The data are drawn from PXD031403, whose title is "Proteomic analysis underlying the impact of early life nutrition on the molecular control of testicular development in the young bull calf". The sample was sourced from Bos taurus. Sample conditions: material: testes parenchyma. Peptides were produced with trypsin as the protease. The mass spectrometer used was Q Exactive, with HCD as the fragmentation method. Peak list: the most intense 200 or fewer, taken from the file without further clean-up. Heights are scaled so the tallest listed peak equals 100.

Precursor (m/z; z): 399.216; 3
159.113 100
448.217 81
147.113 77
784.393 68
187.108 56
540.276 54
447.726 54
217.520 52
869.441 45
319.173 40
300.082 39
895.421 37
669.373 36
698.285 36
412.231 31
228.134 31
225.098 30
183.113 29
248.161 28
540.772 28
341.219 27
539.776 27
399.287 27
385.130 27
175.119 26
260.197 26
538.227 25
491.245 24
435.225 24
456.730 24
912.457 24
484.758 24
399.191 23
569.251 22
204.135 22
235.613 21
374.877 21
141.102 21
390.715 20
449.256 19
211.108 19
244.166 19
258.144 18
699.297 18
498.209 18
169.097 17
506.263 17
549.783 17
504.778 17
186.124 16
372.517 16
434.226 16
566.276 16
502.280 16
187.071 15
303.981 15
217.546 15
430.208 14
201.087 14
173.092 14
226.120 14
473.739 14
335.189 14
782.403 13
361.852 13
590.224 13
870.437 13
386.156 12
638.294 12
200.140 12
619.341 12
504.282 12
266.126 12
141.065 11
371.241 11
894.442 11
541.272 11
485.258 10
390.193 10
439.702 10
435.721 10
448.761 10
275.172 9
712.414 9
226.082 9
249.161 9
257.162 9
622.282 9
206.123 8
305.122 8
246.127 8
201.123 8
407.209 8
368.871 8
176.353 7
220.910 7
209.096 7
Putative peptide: VQVSYKGETK(cam), 55% / VQVSYK(cam)GETK, 20% / VQVSYKGE(cam)TK, 15%
The site of the modification is ambiguous.
Precursor neutral mass: 1194.626 Da
What each peak is (top candidate):
| m/z | ion |
|---|---|
| 187.108 | y1-NH3 |
| 540.276 | y9-NH3++ |
| 869.441 | y7 |
| 228.134 | b2 |
| 539.776 | y9-H2O++ |
| 491.245 | y4 |
| 435.225 | y7++ |
| 484.758 | y8++ |
| 204.135 | y1 |
| 211.108 | b2-NH3 |
| 186.124 | y1-H2O |
| 434.226 | y3 |
| 782.403 | y6 |
| 870.437 | y7 isotope |
| 200.140 | a2 |
| 619.341 | y5 |
| 485.258 | y8++ isotope |
| 246.127 | y4++ |